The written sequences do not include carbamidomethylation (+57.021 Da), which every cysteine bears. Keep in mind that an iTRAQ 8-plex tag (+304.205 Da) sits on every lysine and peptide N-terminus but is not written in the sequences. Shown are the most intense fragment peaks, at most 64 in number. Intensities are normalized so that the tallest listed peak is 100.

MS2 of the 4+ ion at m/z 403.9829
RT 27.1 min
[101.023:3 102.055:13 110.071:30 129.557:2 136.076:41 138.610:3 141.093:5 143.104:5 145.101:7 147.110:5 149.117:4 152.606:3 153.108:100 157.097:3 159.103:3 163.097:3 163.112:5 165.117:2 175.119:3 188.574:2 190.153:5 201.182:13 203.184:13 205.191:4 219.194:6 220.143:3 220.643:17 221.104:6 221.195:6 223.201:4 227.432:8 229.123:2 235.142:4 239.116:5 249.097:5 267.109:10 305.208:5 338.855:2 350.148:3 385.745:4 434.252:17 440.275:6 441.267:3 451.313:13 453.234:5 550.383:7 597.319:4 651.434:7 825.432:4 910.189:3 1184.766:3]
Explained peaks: 451.313: y(1)+; 550.383: y(2)+; 651.434: y(3)+; 434.252: b(1)+; 597.319: b(2)+; 825.432: b(4)+; 385.745: y(4)-H2O++; 102.055: imm E; 110.071: imm H; 136.076: imm Y
Proposed peptides:
* EYVEHTVK (confidence 99%)
Calculated mass: 1611.9082 Da | Error: -3.5 ppm | Protein: DnaJ homolog subfamily C member 8 (DNAJC8, A0A452G7V3) | Location: 128-135 | Taxon: Capra hircus | Order not shown by the fragments: V3-E4

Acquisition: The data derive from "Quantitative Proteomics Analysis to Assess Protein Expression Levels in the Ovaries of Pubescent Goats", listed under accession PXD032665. Material from Capra hircus was analysed. Sample details: strain: Anhui white goat; material: ovary; itraq mix: prepubertal and pubertal ovaries. The protease used was trypsin. Instrument | Q Exactive HF.